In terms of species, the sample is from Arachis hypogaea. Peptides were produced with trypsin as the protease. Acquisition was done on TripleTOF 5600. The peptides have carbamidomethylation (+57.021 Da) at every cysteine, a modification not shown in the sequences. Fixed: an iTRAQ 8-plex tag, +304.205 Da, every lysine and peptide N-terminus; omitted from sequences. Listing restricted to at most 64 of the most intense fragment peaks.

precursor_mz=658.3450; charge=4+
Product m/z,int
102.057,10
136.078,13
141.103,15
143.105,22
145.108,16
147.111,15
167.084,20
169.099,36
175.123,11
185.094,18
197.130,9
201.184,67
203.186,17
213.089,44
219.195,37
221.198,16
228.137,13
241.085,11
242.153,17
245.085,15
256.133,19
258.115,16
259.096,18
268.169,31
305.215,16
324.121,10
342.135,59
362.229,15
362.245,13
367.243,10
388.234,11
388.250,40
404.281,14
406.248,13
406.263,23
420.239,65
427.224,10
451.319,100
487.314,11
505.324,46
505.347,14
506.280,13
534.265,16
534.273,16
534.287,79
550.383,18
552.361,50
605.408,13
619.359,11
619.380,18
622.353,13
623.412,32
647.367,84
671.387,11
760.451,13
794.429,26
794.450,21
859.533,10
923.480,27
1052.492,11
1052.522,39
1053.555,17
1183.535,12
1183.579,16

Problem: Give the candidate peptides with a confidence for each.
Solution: DNLFEEMLQEPDEIATK - 99%

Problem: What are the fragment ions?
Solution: 451.32 -> y1+, 647.37 -> b3+, 534.29 -> b2+, 420.24 -> b1+, 552.36 -> y2+, 1052.52 -> b6+, 623.41 -> y3+, 268.17 -> y2-NH3++, 923.48 -> b5+, 794.43 -> b4+, 619.38 -> a3+, 305.22 -> tag ion, 1183.58 -> b7+, 506.28 -> a2+

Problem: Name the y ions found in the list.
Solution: y1, y2 and y3.